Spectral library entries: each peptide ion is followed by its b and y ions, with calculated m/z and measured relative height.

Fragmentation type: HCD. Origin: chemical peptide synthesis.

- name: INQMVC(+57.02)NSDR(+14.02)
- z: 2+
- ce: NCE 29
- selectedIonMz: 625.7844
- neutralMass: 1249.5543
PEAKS
189.135,1500 y(1)
228.134,2400 b(2)
356.193,3798 b(3)
505.237,2500 y(4)
512.221,1400 y(8)++
569.242,800 y(9)++
586.302,500 b(5)
665.267,8798 y(5)
764.336,9999 y(6)
895.376,8998 y(7)
1023.435,4099 y(8)
1137.478,700 y(9)

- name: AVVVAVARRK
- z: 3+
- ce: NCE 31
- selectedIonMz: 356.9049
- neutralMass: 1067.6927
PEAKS
147.113,300 y(1)
171.113,1400 b(2)
270.181,400 b(3)
350.732,900 y(6)++
400.267,3000 y(7)++
449.801,9999 y(8)++
499.335,800 y(9)++
530.352,100 y(4)
700.458,200 y(6)

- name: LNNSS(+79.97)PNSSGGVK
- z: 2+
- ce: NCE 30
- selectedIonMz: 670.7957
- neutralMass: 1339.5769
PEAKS
147.113,2900 y(1)
228.134,6298 b(2)
303.203,700 y(3)
342.177,2500 b(3)
360.224,1300 y(4)
447.256,1200 y(5)
534.288,1899 y(6)
557.232,2400 y(11)++
614.254,1800 y(12)++
648.331,1000 y(7)
745.384,9999 y(8)
912.382,6699 y(9)
999.414,3401 y(10)
1113.457,3798 y(11)